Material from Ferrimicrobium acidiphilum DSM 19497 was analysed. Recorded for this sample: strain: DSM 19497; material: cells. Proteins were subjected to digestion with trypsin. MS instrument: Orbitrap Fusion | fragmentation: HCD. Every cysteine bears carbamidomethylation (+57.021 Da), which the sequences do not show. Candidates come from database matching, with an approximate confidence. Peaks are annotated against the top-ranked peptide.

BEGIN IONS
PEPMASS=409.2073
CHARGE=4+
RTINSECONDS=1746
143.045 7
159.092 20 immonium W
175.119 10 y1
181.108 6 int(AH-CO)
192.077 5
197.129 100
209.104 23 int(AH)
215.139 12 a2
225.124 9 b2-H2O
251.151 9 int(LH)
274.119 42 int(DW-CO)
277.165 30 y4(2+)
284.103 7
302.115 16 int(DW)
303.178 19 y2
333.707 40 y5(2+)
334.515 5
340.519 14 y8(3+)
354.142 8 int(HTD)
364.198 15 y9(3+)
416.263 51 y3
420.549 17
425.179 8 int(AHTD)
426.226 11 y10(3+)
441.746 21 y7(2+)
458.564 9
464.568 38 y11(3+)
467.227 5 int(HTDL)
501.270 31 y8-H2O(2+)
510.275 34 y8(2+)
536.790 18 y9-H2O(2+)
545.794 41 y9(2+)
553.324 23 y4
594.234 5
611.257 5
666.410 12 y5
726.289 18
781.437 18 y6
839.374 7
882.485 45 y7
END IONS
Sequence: EIDWAHTDLHIQR (confidence 0.99)
Mods: none
Elemental formula: C72H108N22O22
Error: -0.5 ppm
Matched intensity: 77%
Bond coverage: 11 of 12
Source protein: 6-aminohexanoate-cyclic-dimer hydrolase (nylA2, A0A0D8FW29)
Protein positions: 411-423
Species: Ferrimicrobium acidiphilum